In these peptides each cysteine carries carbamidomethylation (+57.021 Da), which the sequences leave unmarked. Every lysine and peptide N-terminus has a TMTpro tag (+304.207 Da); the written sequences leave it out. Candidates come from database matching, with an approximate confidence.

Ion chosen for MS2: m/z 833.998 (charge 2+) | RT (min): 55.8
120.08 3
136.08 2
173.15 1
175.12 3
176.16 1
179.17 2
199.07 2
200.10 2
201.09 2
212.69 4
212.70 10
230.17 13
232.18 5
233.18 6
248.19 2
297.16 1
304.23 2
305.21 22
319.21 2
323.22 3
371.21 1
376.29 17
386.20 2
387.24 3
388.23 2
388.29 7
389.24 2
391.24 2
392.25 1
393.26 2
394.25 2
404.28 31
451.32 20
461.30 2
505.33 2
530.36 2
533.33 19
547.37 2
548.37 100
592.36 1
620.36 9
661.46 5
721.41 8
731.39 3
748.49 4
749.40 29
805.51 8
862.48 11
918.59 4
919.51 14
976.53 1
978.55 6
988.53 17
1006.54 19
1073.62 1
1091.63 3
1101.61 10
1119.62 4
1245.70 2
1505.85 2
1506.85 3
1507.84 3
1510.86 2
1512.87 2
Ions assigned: tag ion = 305.21; a1 = 376.29; y5-H2O(2+) = 394.25; b1 = 404.28; y1 = 451.32; a2 = 505.33; y2-H2O = 530.36; b2 = 533.33; y2 = 548.37; a3 = 592.36; b3 = 620.36; y3 = 661.46; a4 = 721.41; b4-H2O = 731.39; y4 = 748.49; b4 = 749.40; y5 = 805.51; b5 = 862.48; y6 = 918.59; b6 = 919.51; a7 = 978.55; b7-H2O = 988.53; b7 = 1006.54; a8 = 1091.63; b8-H2O = 1101.61; b8 = 1119.62; y9-H2O = 1245.70
Candidate peptides:
#1 VESELGSLPK: 99%
Modifications: only the fixed ones | Elemental formula: C62[13C]14H129N13[15N]4O23 | Explained intensity: 77% | Bond coverage: 9 of 9 | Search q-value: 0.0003 | Source protein: Peroxisomal membrane protein 2 (Pxmp2, G3V9N2) | Species: Rattus norvegicus | Stretches of unproven order: none

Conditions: The origin of the sample is Rattus norvegicus. The sample: material: whole brain. Protease: trypsin. Fragmentation was carried out by HCD, with Orbitrap Fusion as the instrument.